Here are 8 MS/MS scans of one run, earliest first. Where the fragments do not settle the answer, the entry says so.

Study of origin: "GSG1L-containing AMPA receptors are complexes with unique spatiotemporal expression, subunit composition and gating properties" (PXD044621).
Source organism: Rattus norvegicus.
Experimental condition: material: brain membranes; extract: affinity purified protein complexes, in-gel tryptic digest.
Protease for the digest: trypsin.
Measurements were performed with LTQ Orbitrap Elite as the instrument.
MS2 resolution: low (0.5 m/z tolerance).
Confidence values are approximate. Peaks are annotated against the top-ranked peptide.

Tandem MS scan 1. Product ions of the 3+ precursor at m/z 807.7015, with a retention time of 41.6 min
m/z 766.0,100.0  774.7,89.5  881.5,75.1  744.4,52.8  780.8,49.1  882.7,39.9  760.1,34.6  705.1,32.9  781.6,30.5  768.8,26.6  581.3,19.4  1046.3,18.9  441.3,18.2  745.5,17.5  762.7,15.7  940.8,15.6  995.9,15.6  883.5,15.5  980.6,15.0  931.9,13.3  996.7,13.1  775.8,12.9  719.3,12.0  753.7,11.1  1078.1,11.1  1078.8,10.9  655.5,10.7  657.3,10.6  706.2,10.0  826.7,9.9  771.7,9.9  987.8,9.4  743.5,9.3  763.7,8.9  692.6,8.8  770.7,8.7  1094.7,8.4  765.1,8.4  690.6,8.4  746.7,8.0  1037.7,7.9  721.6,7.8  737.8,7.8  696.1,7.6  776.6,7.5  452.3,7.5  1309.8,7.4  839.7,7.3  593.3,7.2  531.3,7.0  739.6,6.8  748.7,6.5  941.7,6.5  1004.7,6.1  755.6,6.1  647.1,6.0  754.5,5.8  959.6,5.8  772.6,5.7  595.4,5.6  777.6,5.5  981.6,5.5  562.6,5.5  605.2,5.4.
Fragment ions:
452.3: y3
581.3: y4
744.4: y5
881.5: y6
980.6: y7
1094.7: y8
605.2: y9++
705.1: y11++
826.7: y13++
882.7: y14++
940.8: y15++
1004.7: y16++
1078.1: y17++
719.3: y17+++
765.1: y18+++
657.3: b5
721.6: b12++
839.7: b14++
655.5: y10++ or b11-H2O++
745.5: y5 M+1
981.6: y7 M+1
Best candidate: [Formyl]-THM[Oxidation]QDLKDVTNNVHYENYR
Match probability: 0.65
Next best: T[Formyl]HM[Oxidation]QDLKDVTNNVHYENYR (prob. 0.20)
The peaks do not settle the modification site.
Neutral mass: 2420.083 Da

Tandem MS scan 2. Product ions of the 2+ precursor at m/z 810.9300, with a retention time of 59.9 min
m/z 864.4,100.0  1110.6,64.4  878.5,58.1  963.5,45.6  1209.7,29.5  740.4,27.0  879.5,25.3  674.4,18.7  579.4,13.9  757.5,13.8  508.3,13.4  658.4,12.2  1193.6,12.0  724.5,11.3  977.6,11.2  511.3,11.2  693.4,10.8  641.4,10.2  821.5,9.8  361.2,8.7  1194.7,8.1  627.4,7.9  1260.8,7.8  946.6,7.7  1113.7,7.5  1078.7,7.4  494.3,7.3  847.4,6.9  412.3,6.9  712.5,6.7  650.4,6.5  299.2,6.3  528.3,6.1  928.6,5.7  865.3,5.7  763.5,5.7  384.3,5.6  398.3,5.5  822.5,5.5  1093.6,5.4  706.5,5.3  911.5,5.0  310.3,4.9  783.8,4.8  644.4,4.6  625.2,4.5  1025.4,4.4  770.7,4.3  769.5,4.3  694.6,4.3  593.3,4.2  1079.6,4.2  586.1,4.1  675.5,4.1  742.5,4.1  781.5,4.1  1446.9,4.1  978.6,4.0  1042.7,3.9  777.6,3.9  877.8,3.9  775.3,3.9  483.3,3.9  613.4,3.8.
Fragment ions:
674.4: y6
821.5: y7
878.5: y8
977.6: y9
1078.7: y10
1193.6: y11
742.5: b7
946.6: b9
310.3: b3-H2O
724.5: b7-H2O
781.5: b8-H2O
928.6: b9-H2O
675.5: y6 M+1
822.5: y7 M+1
879.5: y8 M+1
978.6: y9 M+1
1079.6: y10 M+1
1194.7: y11 M+1
Best candidate: LTIVDTVGFGDQINK isolated at M+1
Match probability: 0.50
Next best: LTIVDTVGFGDQIN[Deamidated]K (prob. 0.20); LTIVDTVGFGDQ[Deamidated]INK (prob. 0.05)
Neutral mass: 1619.845 Da (M+1 peak)

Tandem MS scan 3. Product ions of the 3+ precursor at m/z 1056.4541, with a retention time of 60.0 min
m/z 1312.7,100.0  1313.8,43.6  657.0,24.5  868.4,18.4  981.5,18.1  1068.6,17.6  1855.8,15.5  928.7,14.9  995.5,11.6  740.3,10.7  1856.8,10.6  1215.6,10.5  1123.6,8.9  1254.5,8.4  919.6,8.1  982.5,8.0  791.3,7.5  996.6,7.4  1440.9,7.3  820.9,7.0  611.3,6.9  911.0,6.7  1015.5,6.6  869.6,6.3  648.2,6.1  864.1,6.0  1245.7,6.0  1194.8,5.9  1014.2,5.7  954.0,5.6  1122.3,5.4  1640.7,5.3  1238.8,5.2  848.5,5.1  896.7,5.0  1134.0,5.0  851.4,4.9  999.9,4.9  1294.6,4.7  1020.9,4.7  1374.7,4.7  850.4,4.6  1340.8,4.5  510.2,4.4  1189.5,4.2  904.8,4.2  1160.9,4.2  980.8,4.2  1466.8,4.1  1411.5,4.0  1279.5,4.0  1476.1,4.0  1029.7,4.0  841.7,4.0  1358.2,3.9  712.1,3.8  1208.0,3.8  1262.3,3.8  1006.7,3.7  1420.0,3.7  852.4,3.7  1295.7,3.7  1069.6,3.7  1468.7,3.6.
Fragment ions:
510.2: y4
611.3: y5
740.3: y6
868.4: y7
981.5: y8
1068.6: y9
1215.6: y10
1312.7: y11
657.0: y11++
1440.9: y12
1254.5: y22++
791.3: b6
848.5: b7
995.5: b8
1123.6: b9
1468.7: b12
1640.7: b14
820.9: b14++
1855.8: b16
928.7: b16++
851.4: y7-NH3
1294.6: y11-H2O
1374.7: y24-H2O++
919.6: b16-H2O++
982.5: y8 M+1
996.6: b8 M+1
1069.6: y9 M+1
1313.8: y11 M+1
1856.8: b16 M+1
Best candidate: C[Carbamidomethyl]KLEEMGFQDS[Formyl]DGDSQPFSLQETYEAK
Match probability: 0.80
Next best: C[Carbamidomethyl]KLEEMGFQDSDGDS[Formyl]QPFSLQETYEAK (prob. 0.05)
The peaks do not settle the modification site.
Source protein: Septin-8 (Septin8, B0BNF1)
Neutral mass: 3166.340 Da

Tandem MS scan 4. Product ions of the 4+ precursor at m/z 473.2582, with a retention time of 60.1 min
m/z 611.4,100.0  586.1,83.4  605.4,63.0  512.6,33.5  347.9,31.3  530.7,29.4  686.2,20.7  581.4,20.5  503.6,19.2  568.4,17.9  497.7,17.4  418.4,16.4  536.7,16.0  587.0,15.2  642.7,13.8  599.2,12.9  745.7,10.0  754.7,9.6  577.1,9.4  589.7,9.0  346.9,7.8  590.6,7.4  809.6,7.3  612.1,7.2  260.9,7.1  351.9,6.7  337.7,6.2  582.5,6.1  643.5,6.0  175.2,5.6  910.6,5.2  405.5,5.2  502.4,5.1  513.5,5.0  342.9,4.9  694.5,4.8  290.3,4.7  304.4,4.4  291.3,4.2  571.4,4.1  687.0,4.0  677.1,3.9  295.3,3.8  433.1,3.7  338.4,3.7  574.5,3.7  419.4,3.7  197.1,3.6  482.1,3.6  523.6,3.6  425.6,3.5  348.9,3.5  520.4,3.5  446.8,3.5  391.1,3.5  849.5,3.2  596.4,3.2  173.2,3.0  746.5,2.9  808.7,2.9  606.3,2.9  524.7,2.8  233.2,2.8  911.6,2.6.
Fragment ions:
175.2: y1
290.3: y2
418.4: y3
581.4: y4
694.5: y5
347.9: y5++
809.6: y6
910.6: y7
512.6: y8++
586.1: y9++
642.7: y10++
686.2: y11++
754.7: y12++
536.7: y13+++
520.4: b5
599.2: b11++
577.1: y9-H2O++
745.7: y12-H2O++
502.4: b5-H2O
503.6: y12+++ or y8-H2O++
419.4: y3 M+1
582.5: y4 M+1
911.6: y7 M+1
Best candidate: ST[Dehydrated]LVHSLFLTDLYKDR
Match probability: 0.45
Next best: S[Dehydrated]TLVHSLFLTDLYKDR (prob. 0.40)
The peaks do not settle the modification site.
Neutral mass: 1889.004 Da

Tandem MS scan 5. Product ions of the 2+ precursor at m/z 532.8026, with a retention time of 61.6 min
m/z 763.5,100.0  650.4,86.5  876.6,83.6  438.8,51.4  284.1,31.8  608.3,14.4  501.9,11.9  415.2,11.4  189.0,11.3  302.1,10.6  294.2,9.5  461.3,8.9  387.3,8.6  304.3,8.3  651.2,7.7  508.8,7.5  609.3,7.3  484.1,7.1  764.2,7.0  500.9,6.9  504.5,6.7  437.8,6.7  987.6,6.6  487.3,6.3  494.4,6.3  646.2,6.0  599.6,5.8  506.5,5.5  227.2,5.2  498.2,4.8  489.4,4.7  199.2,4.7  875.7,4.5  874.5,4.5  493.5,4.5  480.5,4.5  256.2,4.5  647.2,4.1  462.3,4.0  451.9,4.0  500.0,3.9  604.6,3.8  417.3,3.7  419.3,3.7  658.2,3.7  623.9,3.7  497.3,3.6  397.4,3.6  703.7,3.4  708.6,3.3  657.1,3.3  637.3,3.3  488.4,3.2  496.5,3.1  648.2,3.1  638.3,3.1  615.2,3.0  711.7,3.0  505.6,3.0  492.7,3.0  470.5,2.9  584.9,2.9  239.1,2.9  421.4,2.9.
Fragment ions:
294.2: y2
650.4: y5
763.5: y6
876.6: y7
438.8: y7++
189.0: b2
302.1: b3
415.2: b4
284.1: b3-H2O
387.3: a4
Best candidate: STLINT[Formyl]LFK
Match probability: 0.85
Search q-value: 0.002
Neutral mass: 1063.591 Da
Stretches of unproven order: S1-T2, N5-L7, F8-K9

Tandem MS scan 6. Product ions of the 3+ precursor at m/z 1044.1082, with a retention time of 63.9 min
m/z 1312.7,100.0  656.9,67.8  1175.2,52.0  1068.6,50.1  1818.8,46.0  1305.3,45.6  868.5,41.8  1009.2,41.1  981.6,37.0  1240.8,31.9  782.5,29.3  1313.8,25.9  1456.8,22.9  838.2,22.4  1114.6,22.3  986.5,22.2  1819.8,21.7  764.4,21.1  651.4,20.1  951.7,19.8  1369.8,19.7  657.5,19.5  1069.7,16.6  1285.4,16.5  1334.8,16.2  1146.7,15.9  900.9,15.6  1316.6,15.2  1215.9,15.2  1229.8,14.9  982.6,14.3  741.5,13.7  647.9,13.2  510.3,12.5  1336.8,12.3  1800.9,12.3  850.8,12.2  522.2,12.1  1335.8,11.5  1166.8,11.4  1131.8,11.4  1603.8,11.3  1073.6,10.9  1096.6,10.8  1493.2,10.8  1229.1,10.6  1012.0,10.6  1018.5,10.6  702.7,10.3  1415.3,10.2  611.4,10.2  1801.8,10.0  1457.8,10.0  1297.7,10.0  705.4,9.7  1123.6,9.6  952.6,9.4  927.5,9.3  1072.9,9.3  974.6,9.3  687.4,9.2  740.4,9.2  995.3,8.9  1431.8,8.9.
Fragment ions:
510.3: y4
611.4: y5
740.4: y6
868.5: y7
981.6: y8
1068.6: y9
1312.7: y11
656.9: y11++
850.8: y15++
951.7: y17++
1009.2: y18++
1072.9: y19++
1146.7: y20++
1175.2: y21++
1240.8: y22++
1305.3: y23++
1369.8: y24++
522.2: b4
651.4: b5
782.5: b6
986.5: b8
1114.6: b9
1316.6: b11
1431.8: b12
1603.8: b14
1818.8: b16
1096.6: b9-H2O
764.4: b6-H2O or y13++
982.6: y8 M+1
1069.7: y9 M+1
1313.8: y11 M+1
1819.8: b16 M+1
Best candidate: C[Trioxidation]KLEEMGFQDSDGDSQPFSLQETYEAK
Match probability: 0.70
Neutral mass: 3129.303 Da

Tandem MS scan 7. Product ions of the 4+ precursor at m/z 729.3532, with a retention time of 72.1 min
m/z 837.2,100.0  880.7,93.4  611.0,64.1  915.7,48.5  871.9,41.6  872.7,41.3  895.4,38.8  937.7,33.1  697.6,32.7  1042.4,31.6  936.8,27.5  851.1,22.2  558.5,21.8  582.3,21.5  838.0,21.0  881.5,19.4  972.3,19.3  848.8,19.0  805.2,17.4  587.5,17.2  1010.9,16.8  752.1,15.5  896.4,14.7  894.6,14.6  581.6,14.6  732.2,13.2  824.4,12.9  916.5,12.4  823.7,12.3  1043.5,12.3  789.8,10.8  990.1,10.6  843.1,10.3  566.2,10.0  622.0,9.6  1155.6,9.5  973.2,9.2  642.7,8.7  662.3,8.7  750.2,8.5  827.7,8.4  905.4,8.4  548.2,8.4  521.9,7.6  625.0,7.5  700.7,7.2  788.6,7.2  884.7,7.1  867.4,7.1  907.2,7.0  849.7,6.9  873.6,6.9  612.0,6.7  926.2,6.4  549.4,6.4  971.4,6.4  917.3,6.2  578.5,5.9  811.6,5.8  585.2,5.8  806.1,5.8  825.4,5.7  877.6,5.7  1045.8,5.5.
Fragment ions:
788.6: y14++
837.2: y15++
558.5: y15+++
880.7: y16++
1010.9: y18++
585.2: b4
732.2: b5
895.4: b6
1042.4: b7
521.9: b7++
1155.6: b8
578.5: b8++
622.0: b9++
926.2: b15++
990.1: b16++
896.4: b6 M+1
1043.5: b7 M+1
Best candidate: [Formyl]-VHC[Carbamidomethyl]C[Carbamidomethyl]FYFISPFGHGLKPLDVAFM[Oxidation]K
Match probability: 0.35
Neutral mass: 2913.384 Da

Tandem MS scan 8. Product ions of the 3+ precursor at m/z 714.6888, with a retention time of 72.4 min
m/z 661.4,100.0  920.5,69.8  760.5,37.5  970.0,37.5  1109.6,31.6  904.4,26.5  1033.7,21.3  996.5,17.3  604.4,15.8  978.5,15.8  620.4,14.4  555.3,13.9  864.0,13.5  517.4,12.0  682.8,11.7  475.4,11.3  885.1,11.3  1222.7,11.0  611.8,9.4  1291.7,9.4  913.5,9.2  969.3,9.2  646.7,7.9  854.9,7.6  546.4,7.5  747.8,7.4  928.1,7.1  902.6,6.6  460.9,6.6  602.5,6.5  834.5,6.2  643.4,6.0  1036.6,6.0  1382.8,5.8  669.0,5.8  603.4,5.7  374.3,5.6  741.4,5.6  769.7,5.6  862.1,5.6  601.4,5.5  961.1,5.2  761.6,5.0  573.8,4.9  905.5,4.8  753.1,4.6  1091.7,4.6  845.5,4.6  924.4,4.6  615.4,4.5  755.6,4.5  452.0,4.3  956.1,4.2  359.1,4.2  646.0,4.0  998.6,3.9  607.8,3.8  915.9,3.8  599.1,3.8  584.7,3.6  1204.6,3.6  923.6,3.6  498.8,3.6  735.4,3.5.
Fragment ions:
374.3: y4
475.4: y5
604.4: y6
661.4: y7
760.5: y8
920.5: y9
460.9: y9++
1033.7: y10
517.4: y10++
864.0: y16++
928.1: y17++
620.4: b6
735.4: b7
996.5: b9
1109.6: b10
555.3: b10++
1222.7: b11
611.8: b11++
1382.8: b12
741.4: b13++
834.5: b15++
885.1: b16++
913.5: b17++
970.0: b18++
998.6: b19++
643.4: y7-H2O
902.6: y9-H2O
546.4: b10-H2O++
682.8: b12-H2O++
904.4: b17-H2O++
961.1: b18-H2O++
978.5: y18++ or b9-H2O
761.6: y8 M+1
Best candidate: SVTQGFS[Formyl]FNILC[Carbamidomethyl]VGETGIGK
Match probability: 0.90
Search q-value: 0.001
Source protein: Septin-8 (Septin8, B0BNF1)
Neutral mass: 2141.045 Da
Stretches of unproven order: S1-T3, G5-F6, F8-N9